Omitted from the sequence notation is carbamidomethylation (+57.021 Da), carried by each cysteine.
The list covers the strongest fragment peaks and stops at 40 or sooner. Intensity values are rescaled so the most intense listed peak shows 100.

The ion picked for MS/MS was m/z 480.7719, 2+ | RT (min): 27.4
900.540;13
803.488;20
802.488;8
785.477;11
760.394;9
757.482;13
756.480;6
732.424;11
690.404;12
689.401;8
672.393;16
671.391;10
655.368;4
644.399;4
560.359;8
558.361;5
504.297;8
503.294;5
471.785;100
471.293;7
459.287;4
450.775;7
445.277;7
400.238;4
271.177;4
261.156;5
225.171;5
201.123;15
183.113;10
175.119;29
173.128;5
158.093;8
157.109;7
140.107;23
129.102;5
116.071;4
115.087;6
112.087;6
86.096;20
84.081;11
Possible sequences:
1. EVSSLK(prop)NK (0.40)
Peak assignments: imm. L/I (86.096), a2 (201.123), imm. K-NH3 (84.081), y6 (732.424), y3 (445.277), y1-H2O (129.102), y2 (261.156), y4 (558.361)

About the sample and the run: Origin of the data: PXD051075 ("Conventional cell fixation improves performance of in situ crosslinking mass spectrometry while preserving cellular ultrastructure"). The study's record names Escherichia coli and Homo sapiens. Conditions of this sample: strain: A549; material: cells; treatment: 4% formaldehyde fixation; dose: 1 mM labeling reagent; time: 30 min labeling; medium: Ham's F-12K with 10% FBS. The peptides result from digestion with trypsin. MS instrument: Orbitrap Eclipse | fragmentation: HCD.